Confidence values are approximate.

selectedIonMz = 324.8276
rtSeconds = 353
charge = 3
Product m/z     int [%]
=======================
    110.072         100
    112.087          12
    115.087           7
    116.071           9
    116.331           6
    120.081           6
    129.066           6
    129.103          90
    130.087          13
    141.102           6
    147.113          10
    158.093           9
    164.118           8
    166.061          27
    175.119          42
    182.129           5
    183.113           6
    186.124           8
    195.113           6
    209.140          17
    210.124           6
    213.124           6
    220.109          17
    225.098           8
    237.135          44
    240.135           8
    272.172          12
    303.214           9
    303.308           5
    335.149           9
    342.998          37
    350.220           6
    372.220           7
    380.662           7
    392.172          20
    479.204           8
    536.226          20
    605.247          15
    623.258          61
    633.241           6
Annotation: 110.07 -> imm. H, 623.26 -> y6, 237.14 -> int. VH, 175.12 -> y1, 536.23 -> y5, 392.17 -> y3, 209.14 -> int. VH-CO, 605.25 -> y6-H2O, 112.09 -> imm. R-NH3, 158.09 -> y1-NH3, 335.15 -> y2, 479.20 -> y4, 225.10 -> int. HS, 380.66 -> y7++, 210.12 -> b4-H2O++, 350.22 -> b3
Putative peptide: LVHSGSGC[Carbamidomethyl]R [near certain]
Monoisotopic mass: 971.4607 Da
Error: +0.3 ppm
Explained intensity: 55%
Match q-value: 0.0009
Stretches of unproven order: L1-V2

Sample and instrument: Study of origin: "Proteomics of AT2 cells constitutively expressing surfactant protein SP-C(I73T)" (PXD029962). Sample: Mus musculus. Experimental condition: strain: C57BL/6J; material: isolated lung alveolar type 2 cells; genotype: wild type (WT/CreERT). The proteins were cleaved with trypsin. Instrument: Q Exactive HF; fragmentation: HCD.